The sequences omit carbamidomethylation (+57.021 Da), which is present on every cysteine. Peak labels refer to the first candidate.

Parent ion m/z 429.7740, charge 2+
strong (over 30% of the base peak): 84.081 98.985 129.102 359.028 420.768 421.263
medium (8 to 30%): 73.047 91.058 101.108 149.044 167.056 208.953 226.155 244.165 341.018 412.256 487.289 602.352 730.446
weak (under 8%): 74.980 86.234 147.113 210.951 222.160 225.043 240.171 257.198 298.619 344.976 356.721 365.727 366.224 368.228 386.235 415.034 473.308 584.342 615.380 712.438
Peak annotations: 84.081 [immonium K-NH3], 129.102 [y1-H2O], 421.263 [prec-NH3++], 420.768 [prec-H2O++], 244.165 [y2], 602.352 [y5], 730.446 [y6], 487.289 [b4], 226.155 [y2-H2O], 101.108 [a1], 615.380 [b5], 473.308 [y4], 584.342 [y5-H2O], 147.113 [y1], 365.727 [y6++], 257.198 [b2], 240.171 [b2-NH3], 386.235 [b3], 356.721 [b6++], 368.228 [b3-H2O], 712.438 [b6]
Possible identities:
* KKETKPK, 99%
PTMs: none
Monoisotopic mass: 857.5335 Da
Intensity explained: 62%
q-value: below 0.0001
Protein match: Large ribosomal subunit protein uL30 (100122272, A0A7M7QV56)
Position in protein: 18-24
Organism: Nasonia vitripennis
Precursor neutral mass: 857.533 Da
Order not shown by the fragments: none

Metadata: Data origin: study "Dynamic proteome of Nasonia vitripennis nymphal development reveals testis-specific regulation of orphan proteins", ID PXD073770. Sample source (organism): Nasonia vitripennis. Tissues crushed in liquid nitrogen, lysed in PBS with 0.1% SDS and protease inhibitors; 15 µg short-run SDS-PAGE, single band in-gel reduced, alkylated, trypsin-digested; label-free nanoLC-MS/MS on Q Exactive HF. The proteins were cleaved with trypsin. Spectra were acquired on Q Exactive HF.